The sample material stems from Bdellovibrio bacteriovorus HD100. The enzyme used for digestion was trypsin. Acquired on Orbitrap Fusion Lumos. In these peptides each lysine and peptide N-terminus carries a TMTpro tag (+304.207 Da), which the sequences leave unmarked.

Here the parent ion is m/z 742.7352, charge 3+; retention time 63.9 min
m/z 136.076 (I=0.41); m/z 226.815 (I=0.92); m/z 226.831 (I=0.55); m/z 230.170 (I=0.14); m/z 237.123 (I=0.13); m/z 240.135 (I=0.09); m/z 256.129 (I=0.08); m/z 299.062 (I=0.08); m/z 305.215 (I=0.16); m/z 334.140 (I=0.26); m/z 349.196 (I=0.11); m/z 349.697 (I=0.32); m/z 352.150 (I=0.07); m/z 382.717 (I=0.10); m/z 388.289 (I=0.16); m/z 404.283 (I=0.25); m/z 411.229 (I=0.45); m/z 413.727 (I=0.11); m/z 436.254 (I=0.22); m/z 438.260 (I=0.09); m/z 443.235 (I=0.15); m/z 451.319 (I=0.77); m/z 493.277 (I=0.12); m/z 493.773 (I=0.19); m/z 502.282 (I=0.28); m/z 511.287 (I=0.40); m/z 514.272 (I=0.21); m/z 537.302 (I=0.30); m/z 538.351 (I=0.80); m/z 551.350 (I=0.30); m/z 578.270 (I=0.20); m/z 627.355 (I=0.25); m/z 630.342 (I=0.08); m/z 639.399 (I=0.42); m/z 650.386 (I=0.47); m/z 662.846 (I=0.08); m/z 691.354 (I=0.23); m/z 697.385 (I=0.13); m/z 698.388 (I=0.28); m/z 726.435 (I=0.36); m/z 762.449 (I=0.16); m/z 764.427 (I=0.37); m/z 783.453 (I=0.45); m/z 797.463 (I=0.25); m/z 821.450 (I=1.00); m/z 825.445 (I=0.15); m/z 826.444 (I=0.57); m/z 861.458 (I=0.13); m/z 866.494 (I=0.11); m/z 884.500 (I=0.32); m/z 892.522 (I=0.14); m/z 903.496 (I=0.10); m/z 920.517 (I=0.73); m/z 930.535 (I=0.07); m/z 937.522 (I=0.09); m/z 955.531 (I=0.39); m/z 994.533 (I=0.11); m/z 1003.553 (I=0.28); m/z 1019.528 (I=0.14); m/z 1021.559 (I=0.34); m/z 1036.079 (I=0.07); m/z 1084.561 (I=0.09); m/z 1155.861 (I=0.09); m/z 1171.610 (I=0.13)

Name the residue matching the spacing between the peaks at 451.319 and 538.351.
Between the peaks lies a gap of 87.032, matching serine (S), for which the residue mass is 87.032.

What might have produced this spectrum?
MTLNGVTYSATGSTSK
ID confidence: firm, 99%

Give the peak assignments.
imm. Y 136.076, cleaved tag 305.215, int(TYS-H2O) 334.140, int(TYS) 352.150, b1 436.254, y1 451.319, b2 537.302, y2 538.351, y3 639.399, b3 650.386, y4 726.435, b4 764.427, y5 783.453, b5 821.450, y6-H2O 866.494, y6 884.500, a6 892.522, b6-NH3 903.496, b6 920.517, y7-H2O 937.522, y7 955.531, b7-H2O 1003.553, b7 1021.559
Likely co-fragmented peptide: VFM[Oxidation]QPASEGTGIIAGGAM[Oxidation]R, 3+, precursor 743.72. Ions: b2 551.350, y6 578.270, y7 691.354, b3 698.388, b4 826.444, y9 861.458, b6 994.533, y11 1019.528